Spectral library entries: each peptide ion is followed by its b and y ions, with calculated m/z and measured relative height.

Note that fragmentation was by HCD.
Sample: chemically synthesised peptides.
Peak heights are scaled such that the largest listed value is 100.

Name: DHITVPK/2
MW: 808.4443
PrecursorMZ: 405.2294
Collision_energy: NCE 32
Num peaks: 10
147.113 22 y1
244.166 100 y2
253.093 89 b2
343.234 5 y3
347.716 10 y6^2
366.177 28 b3
444.282 6 y4
467.225 23 b4
557.366 13 y5
566.293 7 b5

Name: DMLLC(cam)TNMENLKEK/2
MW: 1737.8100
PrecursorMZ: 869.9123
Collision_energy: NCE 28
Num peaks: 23
147.113 9 y1
247.075 79 b2
276.155 13 y2
360.159 100 b3
404.250 11 y3
473.243 21 b4
517.334 7 y4
631.377 10 y5
633.273 6 b5
633.794 20 y10^2
690.336 33 y11^2
746.879 27 y12^2
760.420 12 y6
812.399 8 y13^2
891.460 13 y7
979.405 5 b8
1005.503 29 y8
1106.551 41 y9
1266.582 86 y10
1335.574 7 b11
1379.666 40 y11
1492.750 5 y12
1592.712 5 b13

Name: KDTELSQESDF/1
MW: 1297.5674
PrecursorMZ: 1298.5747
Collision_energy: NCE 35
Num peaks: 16
166.086 6 y1
244.129 67 b2
281.113 9 y2
345.177 19 b3
368.145 4 y3
474.219 51 b4
497.188 5 y4
587.304 100 b5
625.246 9 y5
674.336 50 b6
712.278 6 y6
802.394 57 b7
825.362 6 y7
931.437 60 b8
1018.469 23 b9
1133.496 50 b10

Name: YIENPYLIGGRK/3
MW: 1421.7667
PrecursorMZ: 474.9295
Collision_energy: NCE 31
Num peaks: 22
147.113 3 y1
209.132 3 y4^2
265.674 12 y5^2
277.155 24 b2
322.216 4 y6^2
360.235 7 y3
403.748 5 y7^2
406.197 5 b3
417.257 100 y4
452.274 92 y8^2
509.296 29 y9^2
520.240 21 b4
530.341 99 y5
573.817 49 y10^2
617.293 19 b5
630.359 19 y11^2
643.425 74 y6
780.356 8 b6
806.488 16 y7
893.440 2 b7
903.541 38 y8
1017.584 4 y9

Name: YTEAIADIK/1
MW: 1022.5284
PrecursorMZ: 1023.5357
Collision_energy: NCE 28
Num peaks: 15
147.113 9 y1
260.197 37 y2
265.118 15 b2
375.224 34 y3
394.161 22 b3
446.261 69 y4
465.198 81 b4
559.345 30 y5
578.282 46 b5
630.382 28 y6
649.319 18 b6
759.425 17 y7
764.346 100 b7
860.472 6 y8
877.430 24 b8

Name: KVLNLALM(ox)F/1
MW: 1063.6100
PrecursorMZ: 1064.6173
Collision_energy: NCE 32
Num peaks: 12
228.171 6 b2
313.122 35 y2
341.255 19 b3
426.206 18 y3
455.298 21 b4
497.243 5 y4
568.382 51 b5
610.327 4 y5
639.419 100 b6
724.370 6 y6
752.503 88 b7
899.538 15 b8

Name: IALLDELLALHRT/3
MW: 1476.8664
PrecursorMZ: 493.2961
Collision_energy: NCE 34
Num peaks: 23
185.128 100 b2
207.116 3 y3^2
263.658 4 y4^2
276.167 21 y2
298.213 18 b3
299.177 6 y5^2
355.719 8 y6^2
411.297 2 b4
412.261 6 y7^2
413.226 46 y3
526.310 40 y4
534.296 17 y9^2
590.838 18 y10^2
597.347 79 y5
647.380 10 y11^2
655.366 10 b6
682.898 8 y12^2
710.431 52 y6
768.450 3 b7
823.515 20 y7
952.571 13 b9
1067.584 31 y9
1180.668 10 y10

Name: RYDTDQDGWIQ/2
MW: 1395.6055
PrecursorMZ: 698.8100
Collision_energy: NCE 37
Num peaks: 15
147.076 19 y1
260.160 9 y2
320.172 5 b2
326.140 1 b5^2
435.199 22 b3
447.683 3 b7^2
536.246 7 b4
569.233 8 b9^2
625.775 2 b10^2
651.273 52 b5
779.332 12 b6
894.359 53 b7
951.380 100 b8
1137.460 58 b9
1250.544 3 b10

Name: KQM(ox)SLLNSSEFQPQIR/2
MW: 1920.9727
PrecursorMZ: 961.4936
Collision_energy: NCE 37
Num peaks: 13
175.119 70 y1
257.161 14 b2
288.203 12 y2
513.314 99 y4
641.373 22 y5
788.441 42 y6
917.484 25 y7
1004.516 37 y8
1091.548 100 y9
1205.591 88 y10
1318.675 94 y11
1431.759 29 y12
1518.791 35 y13

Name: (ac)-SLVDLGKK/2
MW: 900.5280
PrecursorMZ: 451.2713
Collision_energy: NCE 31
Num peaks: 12
147.113 8 y1
243.134 20 b2
275.208 6 y2
330.208 9 y6^2
332.229 15 y3
342.202 9 b3
386.750 33 y7^2
445.313 37 y4
457.229 5 b4
560.340 100 y5
659.409 83 y6
772.493 14 y7

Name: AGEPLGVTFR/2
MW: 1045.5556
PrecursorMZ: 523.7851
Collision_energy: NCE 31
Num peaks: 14
129.066 15 b2
175.119 4 y1
258.108 10 b3
322.187 3 y2
346.708 2 y6^2
355.161 2 b4
395.235 100 y7^2
423.235 21 y3
468.245 2 b5
522.303 7 y4
579.325 65 y5
692.409 22 y6
789.462 55 y7
975.526 1 y9

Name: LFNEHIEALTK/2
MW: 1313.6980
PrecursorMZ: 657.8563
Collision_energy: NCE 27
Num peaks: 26
147.113 29 y1
248.160 45 y2
261.160 29 b2
361.245 9 y3
375.203 14 b3
406.237 12 y7^2
432.282 18 y4
470.759 4 y8^2
477.738 3 b8^2
504.245 9 b4
527.780 100 y9^2
534.280 2 b9^2
561.324 27 y5
584.803 6 b10^2
601.314 89 y10^2
641.304 24 b5
674.408 34 y6
754.388 19 b6
811.467 48 y7
883.431 17 b7
940.510 24 y8
954.468 28 b8
1054.553 56 y9
1067.552 28 b9
1168.600 10 b10
1201.621 5 y10

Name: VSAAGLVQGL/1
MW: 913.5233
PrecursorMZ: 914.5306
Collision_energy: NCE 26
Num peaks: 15
132.102 1 y1
258.145 2 b3
317.182 26 y3
329.182 5 b4
386.203 11 b5
416.250 21 y4
499.287 100 b6
529.334 5 y5
586.356 8 y6
598.356 70 b7
657.393 13 y7
726.414 49 b8
728.430 12 y8
783.436 23 b9
815.462 2 y9